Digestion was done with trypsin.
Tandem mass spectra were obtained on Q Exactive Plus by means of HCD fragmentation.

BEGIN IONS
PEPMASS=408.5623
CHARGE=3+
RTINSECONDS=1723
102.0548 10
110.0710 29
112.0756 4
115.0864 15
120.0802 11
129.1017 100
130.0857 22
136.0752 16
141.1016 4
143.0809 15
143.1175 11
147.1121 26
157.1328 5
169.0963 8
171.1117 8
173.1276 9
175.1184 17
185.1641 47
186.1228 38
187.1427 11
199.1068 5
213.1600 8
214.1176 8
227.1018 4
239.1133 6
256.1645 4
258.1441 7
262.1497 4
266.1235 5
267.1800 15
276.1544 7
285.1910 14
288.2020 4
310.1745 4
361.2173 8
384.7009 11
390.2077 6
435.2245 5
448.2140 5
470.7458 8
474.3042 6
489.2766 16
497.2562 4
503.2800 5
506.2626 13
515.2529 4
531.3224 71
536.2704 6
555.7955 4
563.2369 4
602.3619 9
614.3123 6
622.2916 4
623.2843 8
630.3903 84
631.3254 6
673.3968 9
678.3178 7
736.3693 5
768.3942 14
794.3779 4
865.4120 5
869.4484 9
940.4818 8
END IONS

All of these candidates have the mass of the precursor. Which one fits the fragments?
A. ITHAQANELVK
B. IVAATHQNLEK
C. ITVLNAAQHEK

(B)
b and y ions that find a matching peak: 7 for A, 12 for B and 3 for C.

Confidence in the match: high, 99%
Assigned peaks: 102.0548: imm E, 110.0710: imm H, 129.1017: y1-H2O, 130.0857: y1-NH3, 147.1121: y1, 185.1641: a2, 213.1600: b2, 258.1441: y2-H2O, 276.1544: y2, 384.7009: y6²⁺, 435.2245: y7²⁺, 470.7458: y8²⁺, 497.2562: y9-H2O²⁺, 503.2800: y4, 506.2626: y9²⁺, 555.7955: y10²⁺, 614.3123: y5-NH3, 768.3942: y6, 869.4484: y7, 940.4818: y8